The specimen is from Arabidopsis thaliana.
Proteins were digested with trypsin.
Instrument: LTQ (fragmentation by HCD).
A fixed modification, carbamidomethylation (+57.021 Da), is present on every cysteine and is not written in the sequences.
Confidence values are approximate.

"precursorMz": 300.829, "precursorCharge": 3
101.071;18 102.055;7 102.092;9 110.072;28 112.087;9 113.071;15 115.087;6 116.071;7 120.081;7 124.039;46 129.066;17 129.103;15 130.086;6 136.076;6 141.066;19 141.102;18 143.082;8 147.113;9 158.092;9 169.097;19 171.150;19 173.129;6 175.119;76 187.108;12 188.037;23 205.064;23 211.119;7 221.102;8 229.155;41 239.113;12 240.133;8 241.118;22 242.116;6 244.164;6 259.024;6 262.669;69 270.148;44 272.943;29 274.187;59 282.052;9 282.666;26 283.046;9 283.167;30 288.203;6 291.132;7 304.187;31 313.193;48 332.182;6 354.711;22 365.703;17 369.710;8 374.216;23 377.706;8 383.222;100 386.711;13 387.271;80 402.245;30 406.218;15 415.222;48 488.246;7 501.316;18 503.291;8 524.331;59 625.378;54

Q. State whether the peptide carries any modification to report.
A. Yes, list oxidation on M3.

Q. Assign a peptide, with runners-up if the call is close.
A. AGM[+15.9949]THIVR (firm)

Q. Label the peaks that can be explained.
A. 383.222 y7-CH4SO(2+), 387.271 y3, 175.119 y1, 262.669 y4(2+), 524.331 y4, 274.187 y2, 625.378 y5, 313.193 y5(2+), 415.222 y7(2+), 304.187 y5-H2O(2+), 110.072 imm(H), 205.064 internal GM[+15.9949], 354.711 y6-CH4SO(2+), 101.071 a2, 129.066 b2, 406.218 y7-H2O(2+), 386.711 y6(2+), 239.113 internal TH, 158.092 y1-NH3, 112.087 imm(R-NH3), 377.706 y6-H2O(2+), 221.102 internal TH-H2O, 211.119 internal TH-CO

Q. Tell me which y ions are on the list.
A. y1, y2, y3, y4, y5, y6 and y7.